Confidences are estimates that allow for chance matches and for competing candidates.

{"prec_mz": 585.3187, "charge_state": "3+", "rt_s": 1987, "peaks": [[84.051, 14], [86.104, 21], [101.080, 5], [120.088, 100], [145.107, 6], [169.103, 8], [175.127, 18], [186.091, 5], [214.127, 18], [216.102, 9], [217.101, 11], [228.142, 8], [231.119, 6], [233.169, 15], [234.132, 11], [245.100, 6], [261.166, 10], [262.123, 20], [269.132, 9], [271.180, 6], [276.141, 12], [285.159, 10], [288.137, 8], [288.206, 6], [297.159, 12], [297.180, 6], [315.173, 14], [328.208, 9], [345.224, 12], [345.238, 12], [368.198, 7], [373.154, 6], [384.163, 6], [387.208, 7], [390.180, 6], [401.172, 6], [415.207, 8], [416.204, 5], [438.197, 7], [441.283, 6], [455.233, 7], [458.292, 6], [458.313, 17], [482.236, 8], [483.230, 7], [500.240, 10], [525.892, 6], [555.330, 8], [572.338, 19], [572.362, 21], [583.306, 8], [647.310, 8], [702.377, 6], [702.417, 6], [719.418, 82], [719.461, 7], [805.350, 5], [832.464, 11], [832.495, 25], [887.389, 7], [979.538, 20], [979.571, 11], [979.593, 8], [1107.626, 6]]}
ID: VNTANFQFLFNLGLR
Est. probability: 80%
Not ruled out: VNATNFQFLFNLGLR (confidence 5%)
Ions assigned for the first candidate: 719.418 y6, 832.495 y7, 572.362 y5, 458.313 y4, 345.224 y3, 297.159 b3-H2O, 979.571 y8, 500.240 b5, 555.330 y5-NH3, 647.310 b6, 482.236 b5-H2O, 368.198 b4-H2O, 288.206 y2, 271.180 y2-NH3, 441.283 y4-NH3, 1107.626 y9

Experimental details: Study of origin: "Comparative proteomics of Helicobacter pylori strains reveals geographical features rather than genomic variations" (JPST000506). Sample details: organism: Helicobacter pylori. Protease: trypsin.